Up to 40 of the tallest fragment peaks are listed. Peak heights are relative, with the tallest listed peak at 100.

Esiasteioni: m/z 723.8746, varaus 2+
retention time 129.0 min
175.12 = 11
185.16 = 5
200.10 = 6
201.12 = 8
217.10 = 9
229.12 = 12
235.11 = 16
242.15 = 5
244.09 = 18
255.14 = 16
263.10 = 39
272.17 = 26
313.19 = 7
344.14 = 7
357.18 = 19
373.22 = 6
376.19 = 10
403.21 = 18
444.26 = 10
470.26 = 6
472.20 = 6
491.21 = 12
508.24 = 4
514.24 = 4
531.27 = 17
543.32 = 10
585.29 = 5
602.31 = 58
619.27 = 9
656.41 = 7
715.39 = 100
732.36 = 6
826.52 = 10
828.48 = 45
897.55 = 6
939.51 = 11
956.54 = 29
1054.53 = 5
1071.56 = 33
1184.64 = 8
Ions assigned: 175.12 (y1); 272.17 (y2); 403.21 (y3); 531.27 (y4); 602.31 (y5); 715.39 (y6); 828.48 (y7); 956.54 (y8); 1071.56 (y9); 1184.64 (y10); 263.10 (b2); 376.19 (b3); 491.21 (b4); 619.27 (b5); 732.36 (b6); 255.14 (y2-NH3); 514.24 (y4-NH3); 585.29 (y5-NH3); 939.51 (y8-NH3); 1054.53 (y9-NH3); 235.11 (a2); 200.10 (internal-AQ); 201.12 (internal-DL-CO); 229.12 (internal-DL); 242.15 (internal-QI); 244.09 (internal-DQ); 313.19 (internal-IAQ); 344.14 (internal-DLD); 357.18 (internal-LDQ); 470.26 (internal-LDQI); 472.20 (internal-DLDQ)
Match: FDLDQIIAQMPR (very high, 99%)
Mods: none; Molecular formula: C64H103N17O19S; Mass error: +0.7 ppm; Matched intensity: 90%; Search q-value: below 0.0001; Species: Ruegeria pomeroyi; Measured neutral mass: 1445.735 Da
Likely also present: SSAQVDPAEAAMLAGLLVAPTR, 3+, precursor 723.38. Ions: 373.22 (y3); 444.26 (y4); 543.32 (y5); 656.41 (y6); 826.52 (y8); 897.55 (y9)

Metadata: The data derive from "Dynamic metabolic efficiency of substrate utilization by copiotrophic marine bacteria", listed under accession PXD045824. The study covers Alteromonas macleodii and Ruegeria pomeroyi DSS-3. The sample: strain: DSS-3; material: cells; medium: glucose + acetate. The digest was prepared with trypsin. Instrument for these spectra: Orbitrap Fusion.